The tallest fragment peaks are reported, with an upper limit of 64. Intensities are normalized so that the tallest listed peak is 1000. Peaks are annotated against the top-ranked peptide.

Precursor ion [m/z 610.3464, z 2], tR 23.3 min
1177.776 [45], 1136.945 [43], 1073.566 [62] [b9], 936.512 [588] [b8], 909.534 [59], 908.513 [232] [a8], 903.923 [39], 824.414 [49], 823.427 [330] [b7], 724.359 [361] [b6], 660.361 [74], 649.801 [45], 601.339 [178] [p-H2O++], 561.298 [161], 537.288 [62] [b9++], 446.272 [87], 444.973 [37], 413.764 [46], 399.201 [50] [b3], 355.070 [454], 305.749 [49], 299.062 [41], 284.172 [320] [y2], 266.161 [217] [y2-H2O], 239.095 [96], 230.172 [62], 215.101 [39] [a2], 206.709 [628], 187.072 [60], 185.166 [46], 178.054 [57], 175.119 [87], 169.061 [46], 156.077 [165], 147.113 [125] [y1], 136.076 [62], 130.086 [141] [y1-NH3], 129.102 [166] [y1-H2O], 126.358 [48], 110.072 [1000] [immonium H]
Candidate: [Acetyl]-AERPLDVIHK (confidence 99%)
Molecular formula: C54H90N16O16 | Calculated monoisotopic mass: 1218.6721 Da | Intensity explained: 60% | Protein match: Putative snRNP Sm-like protein (PF1542, Q8U0P4) | Protein positions: 2-11 | Protein's organism: Pyrococcus furiosus | Precursor neutral mass: 1218.678 Da

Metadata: The sample material stems from Pyrococcus furiosus. Conditions of this sample: material: His-tag affinity eluate from cell lysate; genotype: His-tagged rpoD (RNA polymerase subunit D); treatment: pulldown bait: His-tagged RNA polymerase; time: 12 hours growth; medium: half-strength SME with yeast extract, peptone, pyruvate; setting: 95 °C, anaerobic. Proteins were proteolysed with trypsin. Source instrument: Q Exactive HF.